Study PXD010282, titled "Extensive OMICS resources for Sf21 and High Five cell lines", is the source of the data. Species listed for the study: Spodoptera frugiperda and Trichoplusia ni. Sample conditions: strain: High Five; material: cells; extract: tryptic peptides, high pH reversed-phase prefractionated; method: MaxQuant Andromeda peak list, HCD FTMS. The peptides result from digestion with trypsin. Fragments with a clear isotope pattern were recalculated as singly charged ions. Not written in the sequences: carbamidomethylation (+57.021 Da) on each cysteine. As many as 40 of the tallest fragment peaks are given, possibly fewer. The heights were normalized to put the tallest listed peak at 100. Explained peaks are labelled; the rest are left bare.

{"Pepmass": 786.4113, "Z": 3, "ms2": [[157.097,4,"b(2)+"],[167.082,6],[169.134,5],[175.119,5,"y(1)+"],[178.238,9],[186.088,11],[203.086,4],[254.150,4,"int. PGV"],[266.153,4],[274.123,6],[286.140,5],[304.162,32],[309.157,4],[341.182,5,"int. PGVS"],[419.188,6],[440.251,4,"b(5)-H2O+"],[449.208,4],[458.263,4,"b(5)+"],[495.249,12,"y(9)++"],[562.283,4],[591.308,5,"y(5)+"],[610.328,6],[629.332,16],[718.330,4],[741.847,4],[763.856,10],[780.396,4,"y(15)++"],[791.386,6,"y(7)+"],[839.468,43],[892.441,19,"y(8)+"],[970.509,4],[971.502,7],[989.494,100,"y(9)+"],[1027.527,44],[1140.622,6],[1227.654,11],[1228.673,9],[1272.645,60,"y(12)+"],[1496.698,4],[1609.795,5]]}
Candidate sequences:
* GVTSLPGVSSSIPSVPTAESIESR (90%)
Modified residues: none; Elemental formula: C100H169N27O38; Mass error: -0.0 ppm; Explained intensity: 46%; Cleavages seen: 9 of 23; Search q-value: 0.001; Taxon: Trichoplusia ni; Observed mass: 2356.212 Da